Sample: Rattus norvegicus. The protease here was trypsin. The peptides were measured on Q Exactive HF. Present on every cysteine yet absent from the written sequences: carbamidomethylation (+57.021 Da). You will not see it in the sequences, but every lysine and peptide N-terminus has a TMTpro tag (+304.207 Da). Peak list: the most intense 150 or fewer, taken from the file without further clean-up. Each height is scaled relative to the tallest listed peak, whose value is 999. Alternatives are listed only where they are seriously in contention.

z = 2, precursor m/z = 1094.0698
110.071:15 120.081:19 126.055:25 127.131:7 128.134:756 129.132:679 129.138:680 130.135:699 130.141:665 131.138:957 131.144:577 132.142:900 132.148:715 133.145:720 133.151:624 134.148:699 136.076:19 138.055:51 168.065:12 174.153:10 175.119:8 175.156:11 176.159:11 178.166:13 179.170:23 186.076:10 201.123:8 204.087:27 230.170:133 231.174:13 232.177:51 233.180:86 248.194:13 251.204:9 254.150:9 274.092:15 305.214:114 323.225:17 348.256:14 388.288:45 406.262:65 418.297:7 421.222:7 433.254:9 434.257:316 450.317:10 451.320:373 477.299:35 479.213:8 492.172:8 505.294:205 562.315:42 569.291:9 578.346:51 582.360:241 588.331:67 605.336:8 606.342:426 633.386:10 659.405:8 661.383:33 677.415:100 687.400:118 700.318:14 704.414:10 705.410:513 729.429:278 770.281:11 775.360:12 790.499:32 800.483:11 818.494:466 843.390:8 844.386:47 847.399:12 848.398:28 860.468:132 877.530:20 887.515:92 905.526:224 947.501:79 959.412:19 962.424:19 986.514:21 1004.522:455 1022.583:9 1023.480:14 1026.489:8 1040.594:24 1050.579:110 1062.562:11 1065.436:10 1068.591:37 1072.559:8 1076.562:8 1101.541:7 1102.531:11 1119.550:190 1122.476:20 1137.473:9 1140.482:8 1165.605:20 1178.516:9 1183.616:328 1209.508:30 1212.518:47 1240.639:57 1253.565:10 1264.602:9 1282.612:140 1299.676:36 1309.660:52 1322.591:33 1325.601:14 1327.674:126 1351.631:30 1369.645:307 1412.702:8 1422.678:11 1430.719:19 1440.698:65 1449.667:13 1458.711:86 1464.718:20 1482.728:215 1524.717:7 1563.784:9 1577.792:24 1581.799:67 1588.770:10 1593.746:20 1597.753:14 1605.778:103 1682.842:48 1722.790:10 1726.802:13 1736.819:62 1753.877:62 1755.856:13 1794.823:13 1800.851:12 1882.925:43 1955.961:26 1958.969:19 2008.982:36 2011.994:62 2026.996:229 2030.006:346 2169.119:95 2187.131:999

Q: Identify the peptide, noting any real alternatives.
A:
* EATVLSYDGSMFMK | 99%

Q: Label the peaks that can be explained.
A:
120.081,imm. F
127.131,reporter
128.134,reporter
129.132,reporter
129.138,reporter
130.135,reporter
130.141,reporter
131.138,reporter
131.144,reporter
132.142,reporter
132.148,reporter
133.145,reporter
133.151,reporter
134.148,reporter
136.076,imm. Y
201.123,int. TV
305.214,cleaved tag
406.262,a1
434.257,b1
451.320,y1
477.299,a2
479.213,int. LSYD
505.294,b2
578.346,a3
582.360,y2
588.331,b3-H2O
606.342,b3
677.415,a4
687.400,b4-H2O
705.410,b4
729.429,y3
790.499,a5
800.483,b5-H2O
818.494,b5
860.468,y4
877.530,a6
887.515,b6-H2O
905.526,b6
947.501,y5
986.514,y6-H2O
1004.522,y6
1040.594,a7
1050.579,b7-H2O
1068.591,b7
1101.541,y7-H2O
1102.531,y7-NH3
1119.550,y7
1165.605,b8-H2O
1183.616,b8
1240.639,b9
1264.602,y8-H2O
1282.612,y8
1299.676,a10
1309.660,b10-H2O
1327.674,b10
1351.631,y9-H2O
1369.645,y9
1430.719,a11
1440.698,b11-H2O
1458.711,b11
1464.718,y10-H2O
1482.728,y10
1563.784,y11-H2O
1577.792,a12
1581.799,y11
1605.778,b12
1682.842,y12
1736.819,b13
1753.877,y13
2187.131,parent

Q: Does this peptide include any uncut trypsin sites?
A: Zero.